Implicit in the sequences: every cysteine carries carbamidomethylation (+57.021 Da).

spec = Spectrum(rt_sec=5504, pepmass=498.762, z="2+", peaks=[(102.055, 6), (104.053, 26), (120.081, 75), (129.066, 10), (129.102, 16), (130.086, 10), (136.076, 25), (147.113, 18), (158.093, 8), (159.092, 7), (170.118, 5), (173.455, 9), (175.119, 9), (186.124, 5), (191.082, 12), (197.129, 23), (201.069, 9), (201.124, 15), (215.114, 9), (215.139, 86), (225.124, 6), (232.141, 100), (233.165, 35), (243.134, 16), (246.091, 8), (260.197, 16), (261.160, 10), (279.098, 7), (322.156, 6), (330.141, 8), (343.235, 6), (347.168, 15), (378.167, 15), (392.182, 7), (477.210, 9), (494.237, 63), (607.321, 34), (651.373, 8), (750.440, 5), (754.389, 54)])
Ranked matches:
1) EIFIFDGR	99%
Theoretical neutral mass: 995.5076 Da; Cleavages seen: 6 of 7; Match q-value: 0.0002; Order not shown by the fragments: E1-I2
Peak annotations: 102.06 is a1 | 120.08 is Imm-F | 158.09 is y1-NH3 | 175.12 is y1 | 215.11 is y2-NH3 | 215.14 is a2 | 225.12 is b2-H2O | 232.14 is y2 | 233.17 is int. IF-CO | 243.13 is b2 | 261.16 is int. IF | 330.14 is y3-NH3 | 347.17 is y3 | 477.21 is y4-NH3 | 494.24 is y4 | 607.32 is y5 | 754.39 is y6

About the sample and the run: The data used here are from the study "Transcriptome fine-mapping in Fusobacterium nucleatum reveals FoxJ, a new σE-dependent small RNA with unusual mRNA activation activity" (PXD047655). The sample under study is from Fusobacterium nucleatum subsp. nucleatum ATCC 23726. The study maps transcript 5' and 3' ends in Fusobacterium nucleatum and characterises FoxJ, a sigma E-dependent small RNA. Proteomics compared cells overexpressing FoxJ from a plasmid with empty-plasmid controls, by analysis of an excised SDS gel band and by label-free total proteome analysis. For digestion, trypsin was used. Instrument and fragmentation method: Orbitrap Fusion, HCD.